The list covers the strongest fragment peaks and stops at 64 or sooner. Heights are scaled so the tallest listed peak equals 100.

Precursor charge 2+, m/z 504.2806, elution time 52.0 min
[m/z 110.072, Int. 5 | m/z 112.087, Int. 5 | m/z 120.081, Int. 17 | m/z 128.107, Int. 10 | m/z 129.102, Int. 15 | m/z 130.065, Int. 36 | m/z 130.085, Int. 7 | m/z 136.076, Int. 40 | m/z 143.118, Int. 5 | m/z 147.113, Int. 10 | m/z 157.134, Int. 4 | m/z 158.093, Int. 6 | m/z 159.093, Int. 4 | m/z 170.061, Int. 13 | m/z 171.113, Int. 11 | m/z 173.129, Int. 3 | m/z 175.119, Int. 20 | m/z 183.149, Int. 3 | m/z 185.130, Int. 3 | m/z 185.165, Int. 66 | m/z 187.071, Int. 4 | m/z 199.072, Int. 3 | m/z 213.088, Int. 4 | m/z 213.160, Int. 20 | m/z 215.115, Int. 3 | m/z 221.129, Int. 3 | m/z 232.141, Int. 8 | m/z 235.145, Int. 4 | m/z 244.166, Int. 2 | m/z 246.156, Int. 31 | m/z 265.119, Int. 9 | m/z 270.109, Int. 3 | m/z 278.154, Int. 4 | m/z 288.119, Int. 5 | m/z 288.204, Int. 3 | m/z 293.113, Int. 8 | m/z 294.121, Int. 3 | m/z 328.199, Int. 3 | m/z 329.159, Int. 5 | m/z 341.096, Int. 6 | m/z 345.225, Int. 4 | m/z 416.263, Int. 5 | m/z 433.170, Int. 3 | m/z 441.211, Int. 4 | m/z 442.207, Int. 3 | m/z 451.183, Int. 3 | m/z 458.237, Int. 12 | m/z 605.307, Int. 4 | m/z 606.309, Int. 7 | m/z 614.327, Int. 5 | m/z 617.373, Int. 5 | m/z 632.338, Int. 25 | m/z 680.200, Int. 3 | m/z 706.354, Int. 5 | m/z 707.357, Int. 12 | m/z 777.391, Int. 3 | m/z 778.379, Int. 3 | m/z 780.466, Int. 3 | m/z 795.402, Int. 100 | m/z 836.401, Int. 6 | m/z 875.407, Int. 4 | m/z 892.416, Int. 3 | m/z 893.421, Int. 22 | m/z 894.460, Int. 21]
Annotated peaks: 112.09 (imm(R-NH3)), 136.08 (imm(Y)), 157.13 (AI-CO internal), 158.09 (y1-NH3), 175.12 (y1), 185.13 (AI internal), 185.17 (a2), 213.16 (b2), 215.12 (y2-NH3), 232.14 (y2), 265.12 (YE-CO internal), 270.11 (ESA-H2O internal), 288.12 (ESA internal), 293.11 (YE internal), 328.20 (y3-NH3), 345.23 (y3), 416.26 (y4), 451.18 (YESA internal), 614.33 (y6-H2O), 632.34 (y6), 777.39 (y7-H2O), 778.38 (y7-NH3), 795.40 (y7)
Candidates, best first:
- IVYESAIGR [0.99]
Theoretical neutral mass: 1006.5447 Da | Backbone bonds with an ion: 6 of 8 | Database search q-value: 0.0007 | Protein: Protein unzipped (A0A8R2ATJ1) | Species: Bombyx mori | Neutral mass: 1006.547 Da | Residues whose order the peaks leave open: I1-V2, E4-S5
Looks chimeric with: LGETFPDAR/2 at m/z 503.25, with 171.11 (b2), 246.16 (y2), 458.24 (y4), 605.31 (y5), 706.35 (y6), 892.42 (y8)

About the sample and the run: Sample origin: Bombyx mori. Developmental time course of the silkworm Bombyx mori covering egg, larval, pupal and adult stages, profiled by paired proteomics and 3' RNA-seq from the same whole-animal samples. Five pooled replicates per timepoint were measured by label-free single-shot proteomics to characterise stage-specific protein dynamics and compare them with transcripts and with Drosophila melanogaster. Sample conditions: material: whole animal; time: pupa, day 3 post-pupation; stage: pupa. Peptides were generated by digestion with trypsin. Fragmentation: HCD; instrument: Orbitrap Exploris 480.